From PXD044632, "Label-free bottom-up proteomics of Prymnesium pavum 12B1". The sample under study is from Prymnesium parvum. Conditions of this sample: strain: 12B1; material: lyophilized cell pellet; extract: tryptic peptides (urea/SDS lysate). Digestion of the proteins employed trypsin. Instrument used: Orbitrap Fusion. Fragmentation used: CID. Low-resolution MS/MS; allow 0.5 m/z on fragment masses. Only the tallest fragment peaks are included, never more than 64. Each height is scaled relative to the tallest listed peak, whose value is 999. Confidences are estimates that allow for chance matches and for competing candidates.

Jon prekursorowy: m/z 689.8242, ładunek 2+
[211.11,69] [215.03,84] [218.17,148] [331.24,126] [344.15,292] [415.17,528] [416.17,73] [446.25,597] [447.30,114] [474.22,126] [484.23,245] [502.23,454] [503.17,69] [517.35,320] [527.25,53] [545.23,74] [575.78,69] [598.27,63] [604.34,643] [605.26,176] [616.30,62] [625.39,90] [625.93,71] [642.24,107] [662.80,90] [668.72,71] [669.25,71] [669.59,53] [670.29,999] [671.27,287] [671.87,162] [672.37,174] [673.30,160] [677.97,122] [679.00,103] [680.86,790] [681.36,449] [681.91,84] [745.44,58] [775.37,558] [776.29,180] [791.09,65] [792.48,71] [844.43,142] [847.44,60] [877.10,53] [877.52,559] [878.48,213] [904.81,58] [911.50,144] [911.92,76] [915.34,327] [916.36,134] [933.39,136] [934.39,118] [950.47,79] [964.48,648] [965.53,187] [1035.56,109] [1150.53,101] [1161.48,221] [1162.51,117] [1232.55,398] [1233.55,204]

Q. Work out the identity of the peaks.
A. 218.17 [y2] | 331.24 [y3] | 446.25 [y4] | 517.35 [y5] | 604.34 [y6] | 877.52 [y8] | 964.48 [y9] | 1035.56 [y10] | 1150.53 [y11] | 575.78 [y11++] | 625.39 [y12++] | 344.15 [b3] | 415.17 [b4] | 502.23 [b5] | 775.37 [b7] | 933.39 [b9] | 1161.48 [b11] | 1232.55 [b12] | 616.30 [y12-H2O++] | 211.11 [b2-H2O] | 484.23 [b5-H2O] | 670.29 [b6-H2O] | 844.43 [b8-H2O] | 915.34 [b9-H2O] | 474.22 [a5] | 680.86 [precursor-H2O++] | 416.17 [b4 isotope] | 447.30 [y4 isotope] | 503.17 [b5 isotope] | 605.26 [y6 isotope] | 671.27 [b6-H2O isotope] | 776.29 [b7 isotope] | 878.48 [y8 isotope] | 916.36 [b9-H2O isotope] | 965.53 [y9 isotope] | 1162.51 [b11 isotope] | 1233.55 [b12 isotope]

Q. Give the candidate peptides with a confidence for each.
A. [Acetyl]-SVDASWSSADLAK
Estimated probability: 99%

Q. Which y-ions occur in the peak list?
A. y2, y3, y4, y5, y6, y8, y9, y10, y11 and y12.